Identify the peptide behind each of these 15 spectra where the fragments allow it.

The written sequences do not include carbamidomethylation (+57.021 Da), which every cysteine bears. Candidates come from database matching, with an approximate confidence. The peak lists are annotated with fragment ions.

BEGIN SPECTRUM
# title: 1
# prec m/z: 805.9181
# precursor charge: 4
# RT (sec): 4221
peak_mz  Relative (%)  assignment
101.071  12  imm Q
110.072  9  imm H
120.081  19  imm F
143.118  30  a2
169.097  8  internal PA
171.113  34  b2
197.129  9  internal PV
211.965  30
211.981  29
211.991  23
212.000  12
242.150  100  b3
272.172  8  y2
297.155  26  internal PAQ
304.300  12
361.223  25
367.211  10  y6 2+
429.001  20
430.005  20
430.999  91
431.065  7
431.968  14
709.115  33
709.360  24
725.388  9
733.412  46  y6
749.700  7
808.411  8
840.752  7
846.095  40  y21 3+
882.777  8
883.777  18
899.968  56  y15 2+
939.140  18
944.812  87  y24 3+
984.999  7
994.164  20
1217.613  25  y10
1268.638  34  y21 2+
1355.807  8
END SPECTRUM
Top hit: GLAFPAQPQQQQQPPHHLPQQMPVQHPR (prob. 90%)
Chemical formula: C143H218N46O38S; Theoretical neutral mass: 3219.6261 Da; Matched intensity: 55%; Backbone bonds with an ion: 8 of 27; Observed mass: 3219.643 Da

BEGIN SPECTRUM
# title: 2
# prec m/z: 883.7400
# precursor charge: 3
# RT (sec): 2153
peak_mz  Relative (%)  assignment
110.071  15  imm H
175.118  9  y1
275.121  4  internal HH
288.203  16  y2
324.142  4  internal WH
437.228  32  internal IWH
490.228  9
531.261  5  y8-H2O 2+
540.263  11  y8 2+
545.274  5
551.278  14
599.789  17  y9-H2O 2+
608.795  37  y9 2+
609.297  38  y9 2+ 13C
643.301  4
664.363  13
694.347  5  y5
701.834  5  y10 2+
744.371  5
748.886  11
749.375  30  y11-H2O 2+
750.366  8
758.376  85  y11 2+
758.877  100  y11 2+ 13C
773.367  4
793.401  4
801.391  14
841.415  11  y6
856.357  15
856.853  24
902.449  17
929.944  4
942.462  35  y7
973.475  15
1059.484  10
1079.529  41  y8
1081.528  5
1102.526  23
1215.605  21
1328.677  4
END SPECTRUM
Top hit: ITN[+0.9840]WDDMEKIWHHTFYNELR (prob. 75%); alternatively ITNWDDMEKIWHHTFYNELR via the M+1 peak (prob. 15%)
The 1 Da shift has two readings: isotope or deamidation.
Observed mass: 2648.198 Da

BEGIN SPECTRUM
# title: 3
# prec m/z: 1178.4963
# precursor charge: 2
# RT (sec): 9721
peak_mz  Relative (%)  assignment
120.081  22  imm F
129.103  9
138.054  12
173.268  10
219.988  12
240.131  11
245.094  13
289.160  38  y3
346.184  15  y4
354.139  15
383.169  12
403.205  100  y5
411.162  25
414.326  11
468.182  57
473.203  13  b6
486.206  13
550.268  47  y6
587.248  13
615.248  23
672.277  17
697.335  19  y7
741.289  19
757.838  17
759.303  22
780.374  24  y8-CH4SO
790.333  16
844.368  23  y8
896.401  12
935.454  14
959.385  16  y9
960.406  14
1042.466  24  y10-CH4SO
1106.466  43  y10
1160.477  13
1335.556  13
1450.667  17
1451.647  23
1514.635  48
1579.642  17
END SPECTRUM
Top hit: GSGSPSFSSPMDIFDM[+15.9949]FFGGGGR (prob. 90%)
Chemical formula: C103H146N26O34S2; Theoretical neutral mass: 2354.9936 Da; Matched intensity: 44%; Backbone bonds with an ion: 9 of 22; Observed mass: 2354.978 Da

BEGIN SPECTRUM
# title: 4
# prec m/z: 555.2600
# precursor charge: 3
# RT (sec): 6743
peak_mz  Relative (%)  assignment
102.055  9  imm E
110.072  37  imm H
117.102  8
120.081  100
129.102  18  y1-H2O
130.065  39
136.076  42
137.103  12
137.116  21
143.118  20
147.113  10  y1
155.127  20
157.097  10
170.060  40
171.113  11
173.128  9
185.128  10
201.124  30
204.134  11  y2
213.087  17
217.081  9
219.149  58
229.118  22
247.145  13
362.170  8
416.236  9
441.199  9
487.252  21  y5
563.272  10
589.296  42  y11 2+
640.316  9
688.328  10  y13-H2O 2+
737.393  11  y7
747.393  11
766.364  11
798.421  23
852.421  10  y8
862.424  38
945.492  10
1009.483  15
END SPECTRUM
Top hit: [+42.0106]-DIDTPDIDIHGPEGK (prob. 90%)
Chemical formula: C71H110N18O28; Theoretical neutral mass: 1662.7737 Da; Matched intensity: 22%; Backbone bonds with an ion: 6 of 14; Observed mass: 1662.758 Da

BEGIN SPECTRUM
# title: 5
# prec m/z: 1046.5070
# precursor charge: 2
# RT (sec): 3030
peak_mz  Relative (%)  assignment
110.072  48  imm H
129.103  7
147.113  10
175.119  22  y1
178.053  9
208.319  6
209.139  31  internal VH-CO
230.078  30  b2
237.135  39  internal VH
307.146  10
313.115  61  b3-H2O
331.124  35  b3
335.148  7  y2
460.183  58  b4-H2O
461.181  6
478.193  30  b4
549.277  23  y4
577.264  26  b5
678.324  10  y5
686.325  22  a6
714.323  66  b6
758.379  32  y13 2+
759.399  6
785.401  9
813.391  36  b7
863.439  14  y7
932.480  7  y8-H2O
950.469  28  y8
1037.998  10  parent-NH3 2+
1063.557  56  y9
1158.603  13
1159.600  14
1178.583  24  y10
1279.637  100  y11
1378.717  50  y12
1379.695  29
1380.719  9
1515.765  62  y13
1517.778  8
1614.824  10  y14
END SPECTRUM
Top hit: NDTFVHVTDLSGKETICR (prob. 99%)
Chemical formula: C88H142N26O31S; Theoretical neutral mass: 2091.0055 Da; Matched intensity: 87%; Backbone bonds with an ion: 14 of 17; Observed mass: 2090.999 Da

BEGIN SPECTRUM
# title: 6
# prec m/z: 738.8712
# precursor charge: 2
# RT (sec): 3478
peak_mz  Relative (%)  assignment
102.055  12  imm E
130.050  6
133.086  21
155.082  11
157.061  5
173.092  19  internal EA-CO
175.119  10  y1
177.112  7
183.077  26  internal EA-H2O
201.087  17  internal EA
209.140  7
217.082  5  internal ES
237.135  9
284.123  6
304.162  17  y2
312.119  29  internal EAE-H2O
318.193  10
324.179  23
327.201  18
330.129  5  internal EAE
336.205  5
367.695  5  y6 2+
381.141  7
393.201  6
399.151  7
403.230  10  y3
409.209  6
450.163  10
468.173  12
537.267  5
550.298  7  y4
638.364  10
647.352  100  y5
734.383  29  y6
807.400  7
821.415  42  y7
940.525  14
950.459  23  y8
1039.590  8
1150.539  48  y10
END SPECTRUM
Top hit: [+42.0106]-RKEAESSPFVER (prob. 90%)
Chemical formula: C63H101N19O22; Theoretical neutral mass: 1475.7369 Da; Matched intensity: 65%; Backbone bonds with an ion: 9 of 11; Observed mass: 1475.728 Da

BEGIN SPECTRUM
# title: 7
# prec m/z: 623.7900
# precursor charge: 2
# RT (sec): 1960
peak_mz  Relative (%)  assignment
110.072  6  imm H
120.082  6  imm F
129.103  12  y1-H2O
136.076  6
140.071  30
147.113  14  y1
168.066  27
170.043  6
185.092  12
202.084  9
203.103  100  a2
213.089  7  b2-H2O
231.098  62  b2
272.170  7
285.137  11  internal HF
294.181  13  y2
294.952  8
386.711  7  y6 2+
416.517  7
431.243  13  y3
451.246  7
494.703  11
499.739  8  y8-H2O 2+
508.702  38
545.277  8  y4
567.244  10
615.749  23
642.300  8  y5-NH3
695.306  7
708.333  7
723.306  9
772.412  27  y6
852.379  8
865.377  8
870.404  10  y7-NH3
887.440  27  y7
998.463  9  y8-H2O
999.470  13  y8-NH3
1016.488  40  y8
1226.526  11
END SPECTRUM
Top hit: TEEDLNNHFK (prob. 99%)
Chemical formula: C53H79N15O20; Theoretical neutral mass: 1245.5626 Da; Matched intensity: 62%; Backbone bonds with an ion: 7 of 9; Observed mass: 1245.565 Da

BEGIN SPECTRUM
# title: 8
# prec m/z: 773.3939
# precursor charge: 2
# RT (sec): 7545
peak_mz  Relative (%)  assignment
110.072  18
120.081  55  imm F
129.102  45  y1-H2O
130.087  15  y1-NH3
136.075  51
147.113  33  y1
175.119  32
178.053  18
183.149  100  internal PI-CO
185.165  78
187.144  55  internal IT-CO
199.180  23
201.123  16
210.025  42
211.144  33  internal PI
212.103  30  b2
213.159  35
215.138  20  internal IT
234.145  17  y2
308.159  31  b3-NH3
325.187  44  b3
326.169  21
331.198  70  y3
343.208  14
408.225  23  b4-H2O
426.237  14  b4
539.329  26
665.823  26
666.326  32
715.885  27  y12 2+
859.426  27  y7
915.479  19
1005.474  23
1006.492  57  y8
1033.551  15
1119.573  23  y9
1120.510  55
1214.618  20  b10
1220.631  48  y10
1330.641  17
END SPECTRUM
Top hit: NPITIFQERDPSK via the M+1 peak (prob. 90%)
Chemical formula: C68H109N19O22; Theoretical neutral mass: 1543.7995 Da; Matched intensity: 58%; Backbone bonds with an ion: 9 of 12; Observed mass: 1544.773 Da (M+1 peak)

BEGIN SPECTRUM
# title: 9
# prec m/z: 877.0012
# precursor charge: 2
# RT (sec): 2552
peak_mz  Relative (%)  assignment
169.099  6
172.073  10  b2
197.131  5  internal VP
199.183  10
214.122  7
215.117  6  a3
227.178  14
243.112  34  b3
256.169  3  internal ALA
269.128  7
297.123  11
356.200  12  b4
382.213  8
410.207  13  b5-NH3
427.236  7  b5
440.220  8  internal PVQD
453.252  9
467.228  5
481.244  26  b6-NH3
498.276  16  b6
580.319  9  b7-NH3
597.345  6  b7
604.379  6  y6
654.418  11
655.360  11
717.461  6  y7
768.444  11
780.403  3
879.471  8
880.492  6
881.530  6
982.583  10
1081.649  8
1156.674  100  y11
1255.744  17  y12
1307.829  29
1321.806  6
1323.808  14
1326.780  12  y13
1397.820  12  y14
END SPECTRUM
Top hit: NGALAAVPVQDLGSTVIK (prob. 90%)
Chemical formula: C77H133N21O25; Theoretical neutral mass: 1751.9781 Da; Matched intensity: 61%; Backbone bonds with an ion: 8 of 17; Observed mass: 1751.988 Da

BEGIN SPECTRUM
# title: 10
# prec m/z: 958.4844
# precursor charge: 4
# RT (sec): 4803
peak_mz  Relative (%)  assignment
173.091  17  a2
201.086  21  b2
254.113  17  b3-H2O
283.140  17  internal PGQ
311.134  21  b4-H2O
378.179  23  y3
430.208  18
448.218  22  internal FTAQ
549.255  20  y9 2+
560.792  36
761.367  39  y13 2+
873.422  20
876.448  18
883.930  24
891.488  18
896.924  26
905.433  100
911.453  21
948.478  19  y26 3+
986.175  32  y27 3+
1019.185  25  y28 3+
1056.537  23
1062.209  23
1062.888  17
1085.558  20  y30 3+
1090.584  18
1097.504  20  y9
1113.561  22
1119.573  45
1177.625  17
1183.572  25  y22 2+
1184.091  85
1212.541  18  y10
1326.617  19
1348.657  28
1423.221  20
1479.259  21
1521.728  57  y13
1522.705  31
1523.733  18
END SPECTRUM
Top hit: EAAGFTAQVIILNHPGQISAGYAPVLDCHTAHIACK (prob. 90%)
Chemical formula: C169H264N48O50S2; Theoretical neutral mass: 3829.9032 Da; Matched intensity: 38%; Backbone bonds with an ion: 10 of 35; Observed mass: 3829.908 Da

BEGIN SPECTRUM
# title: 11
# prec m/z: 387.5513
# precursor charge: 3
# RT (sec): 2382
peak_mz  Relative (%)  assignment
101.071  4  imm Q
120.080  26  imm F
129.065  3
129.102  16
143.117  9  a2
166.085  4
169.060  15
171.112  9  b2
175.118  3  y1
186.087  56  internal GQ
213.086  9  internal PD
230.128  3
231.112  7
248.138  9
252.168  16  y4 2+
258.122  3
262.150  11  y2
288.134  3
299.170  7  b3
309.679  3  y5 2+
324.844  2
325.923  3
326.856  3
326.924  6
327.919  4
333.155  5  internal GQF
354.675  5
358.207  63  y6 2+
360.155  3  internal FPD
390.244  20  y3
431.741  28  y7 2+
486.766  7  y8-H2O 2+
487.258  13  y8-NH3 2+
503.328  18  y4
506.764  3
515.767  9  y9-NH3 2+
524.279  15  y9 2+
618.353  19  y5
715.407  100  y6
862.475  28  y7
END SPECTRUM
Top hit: LGQFPDIKSR (prob. 99%)
Chemical formula: C52H85N15O15; Theoretical neutral mass: 1159.6350 Da; Matched intensity: 84%; Backbone bonds with an ion: 9 of 9; Observed mass: 1159.632 Da

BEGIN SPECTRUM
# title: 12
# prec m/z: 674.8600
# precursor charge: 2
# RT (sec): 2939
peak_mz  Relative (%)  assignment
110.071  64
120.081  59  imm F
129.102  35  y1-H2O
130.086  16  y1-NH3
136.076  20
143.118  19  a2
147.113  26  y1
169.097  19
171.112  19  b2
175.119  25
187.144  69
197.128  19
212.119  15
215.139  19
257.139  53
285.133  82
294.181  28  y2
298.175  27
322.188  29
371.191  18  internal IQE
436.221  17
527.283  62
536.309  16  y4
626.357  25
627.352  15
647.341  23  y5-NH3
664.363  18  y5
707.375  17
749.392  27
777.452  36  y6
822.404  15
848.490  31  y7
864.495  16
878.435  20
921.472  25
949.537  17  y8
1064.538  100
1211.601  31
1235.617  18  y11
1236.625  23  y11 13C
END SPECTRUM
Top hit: IGN[+0.9840]NTAIQELFK (prob. 65%); alternatively IGNN[+0.9840]TAIQELFK (prob. 30%)
Same sequence; the site is what is uncertain.
Observed mass: 1347.705 Da

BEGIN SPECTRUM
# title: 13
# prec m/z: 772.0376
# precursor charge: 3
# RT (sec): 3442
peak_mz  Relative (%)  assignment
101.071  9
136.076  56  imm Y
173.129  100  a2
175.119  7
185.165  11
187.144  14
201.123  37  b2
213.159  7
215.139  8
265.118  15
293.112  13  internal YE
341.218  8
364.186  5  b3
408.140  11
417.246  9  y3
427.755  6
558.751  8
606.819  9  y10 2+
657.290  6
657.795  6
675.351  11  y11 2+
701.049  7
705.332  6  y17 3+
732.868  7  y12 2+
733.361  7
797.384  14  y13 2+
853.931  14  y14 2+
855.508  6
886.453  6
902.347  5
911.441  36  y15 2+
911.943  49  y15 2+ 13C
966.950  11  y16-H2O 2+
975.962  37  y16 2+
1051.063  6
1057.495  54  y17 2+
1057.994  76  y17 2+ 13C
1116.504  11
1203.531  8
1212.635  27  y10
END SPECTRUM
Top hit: SLYEDLEDHPN[+0.9840]VQKDLERL (prob. 50%); alternatively SLYEDLEDHPNVQ[+0.9840]KDLERL (prob. 35%)
Same sequence; the site is what is uncertain.
Observed mass: 2313.091 Da

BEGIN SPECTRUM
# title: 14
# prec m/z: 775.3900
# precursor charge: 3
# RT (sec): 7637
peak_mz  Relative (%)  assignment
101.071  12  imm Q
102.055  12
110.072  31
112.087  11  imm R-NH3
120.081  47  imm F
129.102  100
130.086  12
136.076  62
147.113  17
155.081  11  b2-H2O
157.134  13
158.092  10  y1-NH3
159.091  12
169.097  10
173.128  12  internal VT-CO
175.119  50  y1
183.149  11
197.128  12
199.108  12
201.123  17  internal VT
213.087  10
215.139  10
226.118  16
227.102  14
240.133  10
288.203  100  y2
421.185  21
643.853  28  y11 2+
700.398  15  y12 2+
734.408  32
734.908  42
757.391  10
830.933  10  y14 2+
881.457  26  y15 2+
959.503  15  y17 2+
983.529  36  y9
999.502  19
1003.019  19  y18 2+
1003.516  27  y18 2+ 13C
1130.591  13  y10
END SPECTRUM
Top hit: ATM[+15.9949]SGVTTCLRFPGQLNADLR (prob. 99%)
Chemical formula: C97H162N30O32S2; Theoretical neutral mass: 2323.1413 Da; Matched intensity: 48%; Backbone bonds with an ion: 10 of 20; Observed mass: 2323.148 Da

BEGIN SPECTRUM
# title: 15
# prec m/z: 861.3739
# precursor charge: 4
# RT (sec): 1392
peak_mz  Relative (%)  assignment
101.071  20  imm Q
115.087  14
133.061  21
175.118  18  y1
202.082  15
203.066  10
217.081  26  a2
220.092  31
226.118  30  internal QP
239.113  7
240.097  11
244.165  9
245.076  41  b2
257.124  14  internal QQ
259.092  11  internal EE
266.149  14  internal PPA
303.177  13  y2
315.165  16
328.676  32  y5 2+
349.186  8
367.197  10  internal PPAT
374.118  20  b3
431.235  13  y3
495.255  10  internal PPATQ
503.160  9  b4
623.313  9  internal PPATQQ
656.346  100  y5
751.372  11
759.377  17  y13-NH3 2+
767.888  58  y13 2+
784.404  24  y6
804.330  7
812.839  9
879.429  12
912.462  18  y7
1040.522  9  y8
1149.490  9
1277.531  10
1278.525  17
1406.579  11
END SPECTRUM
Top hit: DEEEGAGDEN[+0.9840]GHGEQQPQPPATQQQQPQQQR (prob. 65%); alternatively DEEEGAGDENGHGEQ[+0.9840]QPQPPATQQQQPQQQR (prob. 10%); alternatively DEEEGAGDENGHGEQQ[+0.9840]PQPPATQQQQPQQQR (prob. 10%); alternatively DEEEGAGDENGHGEQQPQ[+0.9840]PPATQQQQPQQQR (prob. 5%); alternatively none of these (prob. 10%)
Same sequence; the site is what is uncertain.
Observed mass: 3441.466 Da

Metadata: The sample analysed here came from Homo sapiens. For these spectra the fragmentation method was HCD.